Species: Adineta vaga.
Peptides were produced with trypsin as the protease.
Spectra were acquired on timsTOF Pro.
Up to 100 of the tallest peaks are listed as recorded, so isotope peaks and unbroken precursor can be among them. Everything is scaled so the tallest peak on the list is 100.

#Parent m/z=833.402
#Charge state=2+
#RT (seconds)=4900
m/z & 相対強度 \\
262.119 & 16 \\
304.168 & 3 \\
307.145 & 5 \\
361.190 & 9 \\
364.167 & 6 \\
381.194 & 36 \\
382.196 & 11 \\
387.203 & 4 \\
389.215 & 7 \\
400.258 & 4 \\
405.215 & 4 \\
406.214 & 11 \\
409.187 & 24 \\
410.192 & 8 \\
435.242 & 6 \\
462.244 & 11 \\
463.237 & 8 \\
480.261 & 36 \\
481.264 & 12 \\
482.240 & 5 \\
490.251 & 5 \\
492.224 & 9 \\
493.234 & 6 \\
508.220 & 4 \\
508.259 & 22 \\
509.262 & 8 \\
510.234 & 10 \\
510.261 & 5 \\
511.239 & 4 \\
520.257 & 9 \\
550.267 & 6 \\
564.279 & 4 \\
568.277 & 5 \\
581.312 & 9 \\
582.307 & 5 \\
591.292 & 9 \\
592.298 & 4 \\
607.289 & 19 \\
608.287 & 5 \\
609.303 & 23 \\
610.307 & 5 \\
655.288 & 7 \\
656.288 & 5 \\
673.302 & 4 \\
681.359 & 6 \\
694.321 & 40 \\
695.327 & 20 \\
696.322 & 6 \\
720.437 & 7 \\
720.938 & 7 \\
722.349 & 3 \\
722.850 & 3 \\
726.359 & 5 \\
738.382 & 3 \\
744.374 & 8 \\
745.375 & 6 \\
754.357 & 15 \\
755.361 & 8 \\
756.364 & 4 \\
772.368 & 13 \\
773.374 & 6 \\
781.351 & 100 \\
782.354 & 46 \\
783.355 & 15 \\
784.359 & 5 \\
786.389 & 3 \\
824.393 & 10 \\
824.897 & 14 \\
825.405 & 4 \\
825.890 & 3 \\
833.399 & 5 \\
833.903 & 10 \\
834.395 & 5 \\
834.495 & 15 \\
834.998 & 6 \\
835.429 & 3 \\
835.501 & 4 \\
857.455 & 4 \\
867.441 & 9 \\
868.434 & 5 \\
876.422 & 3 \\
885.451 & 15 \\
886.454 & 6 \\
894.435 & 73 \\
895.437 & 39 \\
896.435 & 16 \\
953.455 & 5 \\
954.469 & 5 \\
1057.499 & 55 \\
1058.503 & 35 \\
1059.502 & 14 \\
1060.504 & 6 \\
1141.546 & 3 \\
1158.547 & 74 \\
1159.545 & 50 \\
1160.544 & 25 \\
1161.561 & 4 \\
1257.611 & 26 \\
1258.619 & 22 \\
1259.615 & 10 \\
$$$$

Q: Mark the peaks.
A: 389.215 [y(3)] | 520.257 [y(4)] | 607.289 [y(5)] | 694.321 [y(6)] | 781.351 [y(7)] | 894.435 [y(8)] | 1057.499 [y(9)] | 1158.547 [y(10)] | 1257.611 [y(11)] | 262.119 [b(3)] | 409.187 [b(4)] | 508.259 [b(5)] | 609.303 [b(6)] | 772.368 [b(7)] | 885.451 [b(8)] | 876.422 [y(8)-H2O] | 722.349 [y(13)-H2O^2] | 490.251 [b(5)-H2O] | 591.292 [b(6)-H2O] | 754.357 [b(7)-H2O] | 867.441 [b(8)-H2O] | 954.469 [b(9)-H2O] | 381.194 [a(4)] | 480.261 [a(5)] | 581.312 [a(6)] | 744.374 [a(7)] | 857.455 [a(8)] | 824.393 [parent-H2O^2] | 833.399 [parent^2] | 304.168 [GFV internal] | 405.215 [GFVT internal] | 382.196 [a(4) iso1] | 410.192 [b(4) iso1] | 481.264 [a(5) iso1] | 509.262 [b(5) iso1] | 510.261 [b(5) iso2] | 592.298 [b(6)-H2O iso1] | 608.287 [y(5) iso1] | 610.307 [b(6) iso1] | 695.327 [y(6) iso1] | 722.850 [y(13)-H2O^2 iso1] | 745.375 [a(7) iso1] | 755.361 [b(7)-H2O iso1] | 756.364 [b(7)-H2O iso2] | 773.374 [b(7) iso1] | 782.354 [y(7) iso1] | 783.355 [y(7) iso2] | 784.359 [y(7) iso3] | 824.897 [parent-H2O^2 iso1] | 825.405 [parent-H2O^2 iso2] | 833.903 [parent^2 iso1] | 886.454 [b(8) iso1] | 895.437 [y(8) iso1] | 896.435 [y(8) iso2] | 1058.503 [y(9) iso1] | 1059.502 [y(9) iso2] | 1060.504 [y(9) iso3] | 1159.545 [y(10) iso1] | 1160.544 [y(10) iso2] | 1258.619 [y(11) iso1] | 1259.615 [y(11) iso2]

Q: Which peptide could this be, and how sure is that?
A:
  GFGFVTYLSSSMVDR - high